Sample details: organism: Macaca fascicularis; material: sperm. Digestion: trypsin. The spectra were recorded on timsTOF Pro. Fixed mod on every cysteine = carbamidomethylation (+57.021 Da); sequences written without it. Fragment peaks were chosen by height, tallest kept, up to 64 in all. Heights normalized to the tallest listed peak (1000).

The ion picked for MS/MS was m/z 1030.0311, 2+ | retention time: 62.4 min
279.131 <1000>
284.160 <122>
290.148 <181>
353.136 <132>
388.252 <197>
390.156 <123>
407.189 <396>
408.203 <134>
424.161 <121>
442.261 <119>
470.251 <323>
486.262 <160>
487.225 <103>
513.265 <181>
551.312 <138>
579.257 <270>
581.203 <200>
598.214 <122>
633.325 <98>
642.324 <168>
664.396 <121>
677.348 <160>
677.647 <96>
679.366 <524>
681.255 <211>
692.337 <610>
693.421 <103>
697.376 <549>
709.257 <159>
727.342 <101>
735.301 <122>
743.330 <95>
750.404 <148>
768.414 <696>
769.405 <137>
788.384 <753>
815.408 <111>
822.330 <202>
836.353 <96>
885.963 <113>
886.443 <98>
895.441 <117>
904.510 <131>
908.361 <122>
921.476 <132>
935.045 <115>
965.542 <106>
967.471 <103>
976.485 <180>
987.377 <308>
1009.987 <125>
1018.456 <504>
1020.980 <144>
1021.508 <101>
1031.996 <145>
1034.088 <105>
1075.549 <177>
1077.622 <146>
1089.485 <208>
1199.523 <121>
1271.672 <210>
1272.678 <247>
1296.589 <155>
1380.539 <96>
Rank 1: AFALQEQPVVNAVIDDTTK, leaning, 80%
Measured neutral mass: 2058.048 Da
Assignments:
- 579.257: y5
- 692.337: y6 +I
- 976.485: y9 +NAV
- 1075.549: y10 +V
- 1271.672: y12 +PV
- 290.148: b3 +AFA
- 788.384: b7
- 642.324: b6-H2O
- 967.471: b9-NH3
- 1021.508: p-NH3++
- 1272.678: y12 iso1